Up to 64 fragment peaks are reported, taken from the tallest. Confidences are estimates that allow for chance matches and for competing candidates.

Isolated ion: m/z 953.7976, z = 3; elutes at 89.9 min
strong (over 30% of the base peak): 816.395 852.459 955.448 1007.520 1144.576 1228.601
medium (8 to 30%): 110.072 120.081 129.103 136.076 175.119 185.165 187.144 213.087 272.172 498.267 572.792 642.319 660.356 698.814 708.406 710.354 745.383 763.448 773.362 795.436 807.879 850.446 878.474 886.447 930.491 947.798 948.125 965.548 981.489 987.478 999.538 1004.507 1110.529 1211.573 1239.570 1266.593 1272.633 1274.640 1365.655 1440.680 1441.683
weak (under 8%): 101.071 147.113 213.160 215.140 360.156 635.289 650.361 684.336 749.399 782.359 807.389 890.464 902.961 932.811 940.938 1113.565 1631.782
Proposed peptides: {"REIENMILNDPDFQHEDLNFLTR": "99%"}
Modified residues: none
Elemental formula: C124H191N35O41S
Explained intensity: 61%
Cleavages seen: 14 of 22
Protein match: Peroxisomal acyl-coenzyme A oxidase 1 (ACOX1, Q15067)
Taxon: Homo sapiens
Observed mass: 2858.371 Da
Assignments: imm Q = 101.071; imm H = 110.072; imm F = 120.081; y1 = 175.119; internal-LT-28 = 187.144; internal-DP = 213.087; internal-LT = 215.140; internal-PDF = 360.156; y9^2 = 572.792; b5 = 642.319; y5 = 650.361; y11^2 = 710.354; y6 = 763.448; b6 = 773.362; y13-18^2 = 807.389; y13-17^2 = 807.879; y13^2 = 816.395; y7 = 878.474; b7 = 886.447; prec-18^3 = 947.798; prec-17^3 = 948.125; y16^2 = 987.478; b8 = 999.538; y8 = 1007.520; b9 = 1113.565; y9 = 1144.576; b10-17 = 1211.573; b10 = 1228.601; y10 = 1272.633; b12 = 1440.680; b12 isotope = 1441.683; y13 = 1631.782

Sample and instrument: The analysed material came from Homo sapiens. Sample conditions: material: bladder tissue; method: LC-MS/MS, Q Exactive HF. The enzyme used for digestion was trypsin. Ions fragmented via HCD.